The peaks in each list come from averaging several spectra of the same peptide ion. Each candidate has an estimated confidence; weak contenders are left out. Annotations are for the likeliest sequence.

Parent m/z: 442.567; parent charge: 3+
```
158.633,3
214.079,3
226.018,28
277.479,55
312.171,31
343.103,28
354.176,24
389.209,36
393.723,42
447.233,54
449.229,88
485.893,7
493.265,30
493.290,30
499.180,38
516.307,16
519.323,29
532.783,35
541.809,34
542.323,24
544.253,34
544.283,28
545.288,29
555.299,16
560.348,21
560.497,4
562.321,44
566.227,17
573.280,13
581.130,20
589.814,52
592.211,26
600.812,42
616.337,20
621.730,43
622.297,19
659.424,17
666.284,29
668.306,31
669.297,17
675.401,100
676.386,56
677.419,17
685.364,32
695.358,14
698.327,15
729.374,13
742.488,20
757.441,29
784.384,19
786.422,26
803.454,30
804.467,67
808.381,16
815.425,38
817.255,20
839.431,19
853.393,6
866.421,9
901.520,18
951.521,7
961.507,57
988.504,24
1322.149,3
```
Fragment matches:
312.171 y2
449.229 y3
562.321 y4
675.401 y5
803.454 y6
532.783 y8++
589.814 y9++
545.288 y4-NH3
786.422 y6-NH3
393.723 y6-NH3++
389.209 int FQI
Candidates:
  FNNFQILHHR	0.99
Formula: C61H88N20O14 | Monoisotopic mass: 1324.6789 Da

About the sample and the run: Source species: Zea mays. The data were collected using CID fragmentation.